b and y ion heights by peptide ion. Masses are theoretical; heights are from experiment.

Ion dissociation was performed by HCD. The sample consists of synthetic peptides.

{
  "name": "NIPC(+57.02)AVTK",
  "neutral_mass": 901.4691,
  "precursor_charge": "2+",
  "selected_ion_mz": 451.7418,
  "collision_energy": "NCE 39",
  "ms2": [[147.113, 26.3, "y(1)"], [228.134, 17.2, "b(2)"], [248.160, 62.6, "y(2)"], [338.178, 24.2, "y(6)++"], [347.229, 25.2, "y(3)"], [418.266, 42.4, "y(4)"], [578.297, 48.5, "y(5)"], [675.349, 100.0, "y(6)"]]
}

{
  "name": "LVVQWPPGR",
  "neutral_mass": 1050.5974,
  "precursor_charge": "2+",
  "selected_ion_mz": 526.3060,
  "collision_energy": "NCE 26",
  "ms2": [[175.119, 4.0, "y(1)"], [213.160, 39.0, "b(2)"], [213.627, 3.0, "y(4)++"], [232.140, 1.0, "y(2)"], [306.666, 2.0, "y(5)++"], [312.228, 11.0, "b(3)"], [329.193, 7.0, "y(3)"], [370.696, 6.0, "y(6)++"], [420.230, 17.0, "y(7)++"], [426.246, 100.0, "y(4)"], [440.287, 14.0, "b(4)"], [469.764, 3.0, "y(8)++"], [612.325, 69.0, "y(5)"], [626.366, 15.0, "b(5)"], [723.419, 2.0, "b(6)"], [740.384, 33.0, "y(6)"], [839.452, 46.0, "y(7)"], [938.521, 2.0, "y(8)"]]
}

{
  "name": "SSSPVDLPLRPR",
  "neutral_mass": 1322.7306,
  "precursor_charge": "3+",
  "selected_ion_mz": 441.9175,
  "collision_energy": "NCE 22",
  "ms2": [[175.071, 11.0, "b(2)"], [262.103, 1.0, "b(3)"], [376.250, 16.0, "y(6)++"], [433.764, 9.0, "y(7)++"], [483.298, 17.0, "y(8)++"], [531.825, 100.0, "y(9)++"], [575.341, 69.0, "y(10)++"], [618.857, 8.0, "y(11)++"]]
}

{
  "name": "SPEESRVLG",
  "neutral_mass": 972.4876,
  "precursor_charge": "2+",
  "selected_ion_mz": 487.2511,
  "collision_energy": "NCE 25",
  "ms2": [[185.092, 21.0, "b(2)"], [189.123, 9.0, "y(2)"], [288.192, 1.0, "y(3)"], [314.135, 12.0, "b(3)"], [343.659, 4.0, "b(6)++"], [393.193, 20.0, "b(7)++"], [395.209, 3.0, "y(7)++"], [443.177, 8.0, "b(4)"], [443.735, 100.0, "y(8)++"], [444.293, 3.0, "y(4)"], [449.735, 37.0, "b(8)++"], [531.325, 20.0, "y(5)"], [660.367, 28.0, "y(6)"], [686.310, 5.0, "b(6)"], [785.379, 21.0, "b(7)"], [789.410, 46.0, "y(7)"], [886.463, 3.0, "y(8)"]]
}

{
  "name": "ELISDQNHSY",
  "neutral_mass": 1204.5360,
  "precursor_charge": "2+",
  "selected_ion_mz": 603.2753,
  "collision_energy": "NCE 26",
  "ms2": [[182.081, 2.0, "y(1)"], [243.134, 49.0, "b(2)"], [269.113, 2.0, "y(2)"], [356.218, 7.0, "b(3)"], [406.172, 5.0, "y(3)"], [425.670, 8.0, "y(7)++"], [443.250, 1.0, "b(4)"], [482.212, 27.0, "y(8)++"], [520.215, 7.0, "y(4)"], [538.754, 2.0, "y(9)++"], [648.274, 10.0, "y(5)"], [763.301, 22.0, "y(6)"], [850.333, 100.0, "y(7)"], [963.417, 38.0, "y(8)"]]
}

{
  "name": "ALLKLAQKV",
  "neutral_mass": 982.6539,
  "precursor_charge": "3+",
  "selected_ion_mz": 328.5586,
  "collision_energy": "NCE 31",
  "ms2": [[118.086, 19.0, "y(1)"], [185.128, 42.0, "b(2)"], [246.181, 100.0, "y(2)"], [343.732, 29.0, "y(6)++"], [374.240, 20.0, "y(3)"], [400.274, 13.0, "y(7)++"], [426.307, 8.0, "b(4)"], [445.277, 49.0, "y(4)"], [539.392, 6.0, "b(5)"], [558.361, 75.0, "y(5)"], [686.456, 49.0, "y(6)"], [799.540, 5.0, "y(7)"]]
}

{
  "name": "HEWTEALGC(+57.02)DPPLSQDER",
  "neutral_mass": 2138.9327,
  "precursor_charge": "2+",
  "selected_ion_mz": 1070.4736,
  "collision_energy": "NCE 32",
  "ms2": [[175.119, 6.0, "y(1)"], [267.109, 26.0, "b(2)"], [304.162, 13.0, "y(2)"], [419.188, 2.0, "y(3)"], [453.188, 9.0, "b(3)"], [554.236, 3.0, "b(4)"], [634.279, 3.0, "y(5)"], [683.278, 5.0, "b(5)"], [754.315, 11.0, "b(6)"], [844.416, 3.0, "y(7)"], [867.400, 8.0, "b(7)"], [924.421, 8.0, "b(8)"], [941.469, 100.0, "y(8)"], [1084.452, 3.0, "b(9)"], [1199.479, 17.0, "b(10)"], [1273.548, 13.0, "y(11)"], [1386.632, 6.0, "y(12)"], [1457.669, 7.0, "y(13)"], [1586.712, 5.0, "y(14)"], [1687.759, 5.0, "y(15)"], [1873.839, 5.0, "y(16)"]]
}

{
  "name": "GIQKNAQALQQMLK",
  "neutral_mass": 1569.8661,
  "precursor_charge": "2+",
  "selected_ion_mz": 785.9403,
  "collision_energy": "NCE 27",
  "ms2": [[147.113, 21.0, "y(1)"], [171.113, 18.0, "b(2)"], [260.197, 16.0, "y(2)"], [299.171, 42.0, "b(3)"], [391.237, 19.0, "y(3)"], [427.266, 11.0, "b(4)"], [519.296, 24.0, "y(4)"], [526.796, 8.0, "b(10)++"], [541.309, 19.0, "b(5)"], [590.825, 16.0, "b(11)++"], [612.346, 21.0, "b(6)"], [636.858, 53.0, "y(11)++"], [647.354, 29.0, "y(5)"], [656.346, 18.0, "b(12)++"], [700.888, 54.0, "y(12)++"], [712.888, 8.0, "b(13)++"], [740.405, 12.0, "b(7)"], [760.439, 22.0, "y(6)"], [811.442, 10.0, "b(8)"], [831.476, 41.0, "y(7)"], [924.526, 16.0, "b(9)"], [959.534, 40.0, "y(8)"], [1030.571, 53.0, "y(9)"], [1052.585, 14.0, "b(10)"], [1144.614, 100.0, "y(10)"], [1180.643, 8.0, "b(11)"], [1272.709, 38.0, "y(11)"], [1424.768, 11.0, "b(13)"]]
}

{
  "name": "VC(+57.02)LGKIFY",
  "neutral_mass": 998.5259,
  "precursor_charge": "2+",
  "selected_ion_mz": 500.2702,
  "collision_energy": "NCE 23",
  "ms2": [[182.081, 64.0, "y(1)"], [260.106, 70.0, "b(2)"], [329.150, 12.0, "y(2)"], [373.190, 11.0, "b(3)"], [409.733, 15.0, "b(7)++"], [430.212, 1.0, "b(4)"], [442.234, 2.0, "y(3)"], [450.736, 39.0, "y(7)++"], [558.307, 3.0, "b(5)"], [570.329, 2.0, "y(4)"], [627.350, 41.0, "y(5)"], [671.391, 15.0, "b(6)"], [740.434, 100.0, "y(6)"], [818.459, 50.0, "b(7)"], [900.465, 23.0, "y(7)"]]
}

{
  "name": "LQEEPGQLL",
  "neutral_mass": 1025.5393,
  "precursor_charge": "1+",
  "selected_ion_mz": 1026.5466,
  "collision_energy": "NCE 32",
  "ms2": [[132.102, 2.0, "y(1)"], [242.150, 22.0, "b(2)"], [245.186, 3.0, "y(2)"], [371.193, 12.0, "b(3)"], [373.245, 4.0, "y(3)"], [430.266, 2.0, "y(4)"], [500.235, 10.0, "b(4)"], [527.319, 100.0, "y(5)"], [654.309, 4.0, "b(6)"], [656.361, 2.0, "y(6)"], [782.368, 8.0, "b(7)"], [895.452, 6.0, "b(8)"]]
}

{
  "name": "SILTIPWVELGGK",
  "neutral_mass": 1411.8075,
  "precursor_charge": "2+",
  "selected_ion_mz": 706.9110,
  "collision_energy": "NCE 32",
  "ms2": [[201.123, 33.0, "b(2)"], [261.156, 3.0, "y(3)"], [314.207, 10.0, "b(3)"], [374.240, 8.0, "y(4)"], [415.255, 14.0, "b(4)"], [443.245, 10.0, "y(8)++"], [499.787, 1.0, "y(9)++"], [503.282, 10.0, "y(5)"], [602.351, 9.0, "y(6)"], [788.430, 4.0, "y(7)"], [885.483, 100.0, "y(8)"], [998.567, 9.0, "y(9)"], [1099.615, 12.0, "y(10)"], [1212.699, 8.0, "y(11)"]]
}

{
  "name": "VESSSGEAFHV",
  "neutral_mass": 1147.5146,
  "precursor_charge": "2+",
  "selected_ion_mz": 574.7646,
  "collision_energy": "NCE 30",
  "ms2": [[118.086, 5.0, "y(1)"], [229.118, 83.0, "b(2)"], [255.145, 32.0, "y(2)"], [316.150, 13.0, "b(3)"], [402.214, 11.0, "y(3)"], [473.251, 16.0, "y(4)"], [602.293, 7.0, "y(5)"], [659.315, 18.0, "y(6)"], [746.347, 24.0, "y(7)"], [833.379, 20.0, "y(8)"], [920.411, 100.0, "y(9)"], [1031.443, 7.0, "b(10)"], [1049.453, 18.0, "y(10)"]]
}

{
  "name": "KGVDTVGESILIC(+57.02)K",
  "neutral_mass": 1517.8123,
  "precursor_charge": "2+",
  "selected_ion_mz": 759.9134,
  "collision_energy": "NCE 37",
  "ms2": [[147.113, 17.0, "y(1)"], [186.124, 4.0, "b(2)"], [285.192, 11.0, "b(3)"], [307.143, 100.0, "y(2)"], [400.219, 14.0, "b(4)"], [420.228, 22.0, "y(3)"], [437.219, 2.0, "b(9)++"], [501.267, 5.0, "b(5)"], [533.312, 15.0, "y(4)"], [600.335, 13.0, "b(6)"], [646.396, 2.0, "y(5)"], [657.357, 4.0, "b(7)"], [733.428, 6.0, "y(6)"], [786.399, 11.0, "b(8)"], [862.470, 1.0, "y(7)"], [873.431, 27.0, "b(9)"], [919.492, 13.0, "y(8)"], [986.515, 33.0, "b(10)"], [1018.560, 4.0, "y(9)"], [1099.599, 25.0, "b(11)"], [1119.608, 4.0, "y(10)"], [1212.683, 5.0, "b(12)"], [1234.635, 5.0, "y(11)"], [1390.725, 1.0, "y(13)"]]
}

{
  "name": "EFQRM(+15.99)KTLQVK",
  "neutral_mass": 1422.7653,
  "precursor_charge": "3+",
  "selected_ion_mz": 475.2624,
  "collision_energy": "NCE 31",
  "ms2": [[147.113, 100.0, "y(1)"], [244.166, 6.2, "y(4)++"], [246.181, 31.2, "y(2)"], [277.118, 6.2, "b(2)"], [294.689, 6.2, "y(5)++"], [374.240, 12.5, "y(3)"], [432.255, 37.5, "y(7)++"], [487.324, 37.5, "y(4)"], [510.305, 31.2, "y(8)++"], [574.334, 68.8, "y(9)++"], [588.372, 81.2, "y(5)"], [589.803, 12.5, "b(9)++"], [639.337, 12.5, "b(10)++"], [647.869, 37.5, "y(10)++"], [836.408, 12.5, "b(6)"]]
}